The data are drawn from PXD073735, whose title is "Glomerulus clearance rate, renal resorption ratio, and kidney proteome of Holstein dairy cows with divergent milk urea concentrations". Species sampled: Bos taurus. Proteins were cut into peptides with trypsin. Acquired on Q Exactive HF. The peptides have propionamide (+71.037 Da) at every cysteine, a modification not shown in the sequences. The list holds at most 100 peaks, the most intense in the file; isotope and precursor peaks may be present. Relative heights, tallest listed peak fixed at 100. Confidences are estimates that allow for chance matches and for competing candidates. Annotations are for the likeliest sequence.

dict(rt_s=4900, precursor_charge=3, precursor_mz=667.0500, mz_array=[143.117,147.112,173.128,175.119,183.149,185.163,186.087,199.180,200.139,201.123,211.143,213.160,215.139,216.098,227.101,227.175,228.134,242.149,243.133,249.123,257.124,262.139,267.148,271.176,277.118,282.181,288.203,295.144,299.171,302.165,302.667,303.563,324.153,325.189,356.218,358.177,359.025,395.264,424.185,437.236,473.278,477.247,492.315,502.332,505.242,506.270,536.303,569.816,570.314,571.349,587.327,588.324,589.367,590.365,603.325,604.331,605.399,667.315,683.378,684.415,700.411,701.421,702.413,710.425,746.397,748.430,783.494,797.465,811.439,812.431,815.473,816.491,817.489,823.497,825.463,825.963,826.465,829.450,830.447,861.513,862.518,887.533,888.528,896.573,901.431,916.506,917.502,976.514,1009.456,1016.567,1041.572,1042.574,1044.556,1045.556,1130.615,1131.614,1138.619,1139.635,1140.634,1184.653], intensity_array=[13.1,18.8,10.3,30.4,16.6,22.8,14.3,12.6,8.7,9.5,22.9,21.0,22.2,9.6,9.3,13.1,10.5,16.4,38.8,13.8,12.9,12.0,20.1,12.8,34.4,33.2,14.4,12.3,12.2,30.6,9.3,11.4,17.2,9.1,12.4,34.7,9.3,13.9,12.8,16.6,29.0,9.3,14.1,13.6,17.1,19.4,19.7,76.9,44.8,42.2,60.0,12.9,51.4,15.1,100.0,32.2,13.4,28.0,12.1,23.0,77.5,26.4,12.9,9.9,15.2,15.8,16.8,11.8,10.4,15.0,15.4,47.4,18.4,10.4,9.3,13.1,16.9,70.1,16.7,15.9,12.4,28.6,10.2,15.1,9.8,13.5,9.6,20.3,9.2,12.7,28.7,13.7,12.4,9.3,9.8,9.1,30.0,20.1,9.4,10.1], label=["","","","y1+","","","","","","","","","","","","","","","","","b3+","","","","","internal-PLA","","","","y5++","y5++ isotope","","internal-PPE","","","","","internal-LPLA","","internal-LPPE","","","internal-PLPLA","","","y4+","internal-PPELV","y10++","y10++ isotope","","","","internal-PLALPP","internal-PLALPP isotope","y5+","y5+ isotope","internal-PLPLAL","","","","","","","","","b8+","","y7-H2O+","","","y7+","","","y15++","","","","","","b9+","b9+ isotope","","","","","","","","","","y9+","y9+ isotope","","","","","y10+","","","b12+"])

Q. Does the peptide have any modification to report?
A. No, none.

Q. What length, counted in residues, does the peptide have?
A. 19 amino acid residues.

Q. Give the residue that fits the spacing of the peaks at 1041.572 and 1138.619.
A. Spacing 97.047 -> proline (P), residue mass 97.053.

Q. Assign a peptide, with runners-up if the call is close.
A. AGQPLPLALPPELVPPSFR (confidence 99%)